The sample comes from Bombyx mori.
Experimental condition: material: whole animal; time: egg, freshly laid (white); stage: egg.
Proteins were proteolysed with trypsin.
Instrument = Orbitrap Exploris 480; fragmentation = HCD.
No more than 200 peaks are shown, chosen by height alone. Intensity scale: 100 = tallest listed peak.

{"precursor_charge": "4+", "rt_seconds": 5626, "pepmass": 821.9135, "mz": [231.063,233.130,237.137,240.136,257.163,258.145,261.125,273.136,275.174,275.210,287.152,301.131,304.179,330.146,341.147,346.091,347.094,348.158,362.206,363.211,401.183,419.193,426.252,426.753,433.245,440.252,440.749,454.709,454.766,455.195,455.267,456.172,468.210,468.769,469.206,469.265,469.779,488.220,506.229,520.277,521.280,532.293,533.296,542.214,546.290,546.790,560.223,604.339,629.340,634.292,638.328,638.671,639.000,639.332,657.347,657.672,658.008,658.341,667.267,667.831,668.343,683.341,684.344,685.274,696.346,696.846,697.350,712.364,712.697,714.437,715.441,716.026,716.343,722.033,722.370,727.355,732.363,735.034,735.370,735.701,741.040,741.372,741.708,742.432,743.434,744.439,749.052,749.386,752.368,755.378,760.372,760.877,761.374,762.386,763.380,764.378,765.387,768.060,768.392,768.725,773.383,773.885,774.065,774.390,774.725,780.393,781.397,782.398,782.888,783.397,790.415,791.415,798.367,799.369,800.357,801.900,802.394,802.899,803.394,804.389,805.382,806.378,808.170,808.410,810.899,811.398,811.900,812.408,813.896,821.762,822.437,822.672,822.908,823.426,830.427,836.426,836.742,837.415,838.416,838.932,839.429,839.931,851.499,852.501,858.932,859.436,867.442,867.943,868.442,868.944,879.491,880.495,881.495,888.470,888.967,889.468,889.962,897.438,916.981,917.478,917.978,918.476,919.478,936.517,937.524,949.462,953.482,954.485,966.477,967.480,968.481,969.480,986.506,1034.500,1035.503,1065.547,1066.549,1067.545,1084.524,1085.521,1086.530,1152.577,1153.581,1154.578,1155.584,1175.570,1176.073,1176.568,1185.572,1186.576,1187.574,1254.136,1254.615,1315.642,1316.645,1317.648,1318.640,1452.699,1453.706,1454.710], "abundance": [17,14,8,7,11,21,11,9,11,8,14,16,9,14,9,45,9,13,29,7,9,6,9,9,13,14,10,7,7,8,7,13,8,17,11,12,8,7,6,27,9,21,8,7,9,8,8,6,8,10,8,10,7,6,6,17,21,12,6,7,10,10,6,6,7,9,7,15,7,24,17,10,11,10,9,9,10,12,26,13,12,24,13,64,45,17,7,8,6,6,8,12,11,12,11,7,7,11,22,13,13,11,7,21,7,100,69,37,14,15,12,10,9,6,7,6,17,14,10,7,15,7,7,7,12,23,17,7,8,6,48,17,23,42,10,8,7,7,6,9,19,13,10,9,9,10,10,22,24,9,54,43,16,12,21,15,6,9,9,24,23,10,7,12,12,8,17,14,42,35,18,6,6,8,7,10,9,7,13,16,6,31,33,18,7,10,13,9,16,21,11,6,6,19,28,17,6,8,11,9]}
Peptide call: FRVEPLHPDQD(cam)QTLVHYSVWPYSASQK
P(correct): 65%
Could also be: FRVEPLHPD(cam)QDQTLVHYSVWPYSASQK, probability 5%; another sequence or form, probability 30%
Measured neutral mass: 3283.625 Da
Peak identities for the first candidate: y2-18 at 257.163, y2-17 at 258.145, y2 at 275.174, b2-17 at 287.152, b2 at 304.179, int PYS-18 at 330.146, int PDQ at 341.147, int PYS at 348.158, y3 at 362.206, y3 13C at 363.211, int PYSA at 419.193, y4 at 433.245, b7^2 at 440.252, int PYSAS at 506.229, y5 at 520.277, y5 13C at 521.280, b4 at 532.293, b4 13C at 533.296, b9^2 at 546.290, b9^2 13C at 546.790, b5 at 629.340, int PYSASQ at 634.292, b16^3 at 657.347, y6 at 683.341, y6 13C at 684.344, b11^2 at 696.346, b11^2 13C at 696.846, b11^2 13C2 at 697.350, a6 at 714.437, a6 13C at 715.441, b6 at 742.432, b6 13C at 743.434, b6 13C2 at 744.439, b12^2 at 760.372, b12^2 13C at 760.877, b12^2 13C2 at 761.374, y7-18 at 762.386, y7 at 780.393, y7 13C at 781.397, y7 13C2 at 782.398, y7 13C3 at 783.397, b13-18^2 at 801.900, b13^2 at 810.899, b13^2 13C at 811.398, b13^2 13C2 at 811.900, b13^2 13C3 at 812.408, a7 at 851.499, a7 13C at 852.501, b14-17^2 at 858.932, b14-17^2 13C at 859.436, b14^2 at 867.442, b7 at 879.491, b7 13C at 880.495, b7 13C2 at 881.495, b15^2 at 916.981, y8 at 966.477, y8 13C at 967.480, y8 13C2 at 968.481, y8 13C3 at 969.480, y9 at 1065.547, y9 13C at 1066.549, y9 13C2 at 1067.545, y10 at 1152.577, y10 13C at 1153.581, y10 13C2 at 1154.578, y10 13C3 at 1155.584, y11 at 1315.642, y11 13C at 1316.645, y11 13C2 at 1317.648, y11 13C3 at 1318.640, y12 at 1452.699, b24-17^2 at 1453.706